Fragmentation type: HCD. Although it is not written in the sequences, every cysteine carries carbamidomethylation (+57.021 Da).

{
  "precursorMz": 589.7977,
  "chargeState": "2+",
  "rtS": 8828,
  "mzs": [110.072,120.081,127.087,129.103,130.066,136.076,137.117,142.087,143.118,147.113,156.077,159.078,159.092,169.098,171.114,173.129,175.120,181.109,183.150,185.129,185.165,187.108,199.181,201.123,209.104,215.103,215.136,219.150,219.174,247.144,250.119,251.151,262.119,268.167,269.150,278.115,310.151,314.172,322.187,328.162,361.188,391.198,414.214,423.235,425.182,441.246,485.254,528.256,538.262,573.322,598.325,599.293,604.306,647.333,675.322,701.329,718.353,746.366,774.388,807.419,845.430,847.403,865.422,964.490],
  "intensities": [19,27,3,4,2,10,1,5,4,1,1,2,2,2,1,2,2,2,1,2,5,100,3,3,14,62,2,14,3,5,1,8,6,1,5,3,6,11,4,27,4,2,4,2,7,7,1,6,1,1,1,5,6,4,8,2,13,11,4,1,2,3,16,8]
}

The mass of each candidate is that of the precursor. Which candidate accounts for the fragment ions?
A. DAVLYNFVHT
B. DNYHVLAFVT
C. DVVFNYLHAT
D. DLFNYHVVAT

Result: C, DVVFNYLHAT. Count of matched b and y ions: 0 for A, 0 for B, 8 for C and 0 for D.

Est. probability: 0.99
Peak assignments:
110.072,immonium H
120.081,immonium F
136.076,immonium Y
181.109,int. HA-28
187.108,a2
209.104,int. HA
215.103,b2
219.150,int. VF-28
247.144,int. VF
250.119,int. NY-28
251.151,int. LH
262.119,int. FN
278.115,int. NY
310.151,y3-18
314.172,b3
322.187,int. LHA
328.162,y3
361.188,int. VFN
391.198,int. NYL
414.214,int. YLH
423.235,y4-18
425.182,int. FNY
441.246,y4
485.254,int. YLHA
528.256,int. NYLH
604.306,y5
701.329,y6-17
718.353,y6
847.403,y7-18
865.422,y7
964.490,y8